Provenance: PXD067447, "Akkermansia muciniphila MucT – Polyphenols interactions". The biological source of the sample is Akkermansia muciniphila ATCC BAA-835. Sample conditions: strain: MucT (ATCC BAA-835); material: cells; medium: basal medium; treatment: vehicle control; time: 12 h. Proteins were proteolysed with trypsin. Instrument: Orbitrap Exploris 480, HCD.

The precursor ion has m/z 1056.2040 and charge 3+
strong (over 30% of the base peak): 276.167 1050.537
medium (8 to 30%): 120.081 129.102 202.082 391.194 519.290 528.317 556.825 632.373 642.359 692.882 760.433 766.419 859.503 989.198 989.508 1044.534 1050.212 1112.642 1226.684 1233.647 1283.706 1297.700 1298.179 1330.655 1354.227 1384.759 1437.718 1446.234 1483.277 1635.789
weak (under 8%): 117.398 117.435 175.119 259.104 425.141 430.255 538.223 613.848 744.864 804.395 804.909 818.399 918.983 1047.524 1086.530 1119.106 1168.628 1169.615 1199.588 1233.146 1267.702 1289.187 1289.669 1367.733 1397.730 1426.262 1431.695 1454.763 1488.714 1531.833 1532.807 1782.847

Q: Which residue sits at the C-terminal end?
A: Residue: arginine (R).

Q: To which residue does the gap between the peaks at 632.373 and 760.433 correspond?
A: They sit 128.060 apart, and that matches glutamine (Q) (residue mass 128.059).

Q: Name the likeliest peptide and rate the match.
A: SNGGGSLEEVRLMTGFFTGNGPVVQIKDTR, 99%

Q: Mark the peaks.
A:
mz,ion
276.167,y2
1050.537,p-NH3+++
1112.642,y10
760.433,y6
1283.706,y12
556.825,y10++
1446.234,b28++
859.503,y7
1384.759,y13
692.882,y13++
528.317,y9++
519.290,y4
1050.212,p-H2O+++
120.081,imm. F
632.373,y5
391.194,y3
1226.684,y11
202.082,b2
642.359,y12++
1233.647,y22++ isotope
766.419,y14++
1330.655,b13
1483.277,y28++
1437.718,b28-NH3++
1635.789,b16
1354.227,y24++
613.848,y11++
175.119,y1
1119.106,y20++
1233.146,y22++
1431.695,b14
818.399,b16++
1168.628,y21++
1397.730,y25++
1531.833,y14
259.104,b3
744.864,b15++
1086.530,b11
918.983,y17++
430.255,y7++
1367.733,y13-NH3
1454.763,y27++
1199.588,b12
1426.262,y26++
1782.847,b17
1488.714,b15

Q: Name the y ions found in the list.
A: y1, y2, y3, y4, y5, y6, y7, y9, y10, y11, y12, y13, y14, y17, y20, y21, y22, y24, y25, y26, y27 and y28.

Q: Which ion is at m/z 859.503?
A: The peak at m/z 859.503 comes from y7, that is, the last 7 residues (VQIKDTR), charge 1+.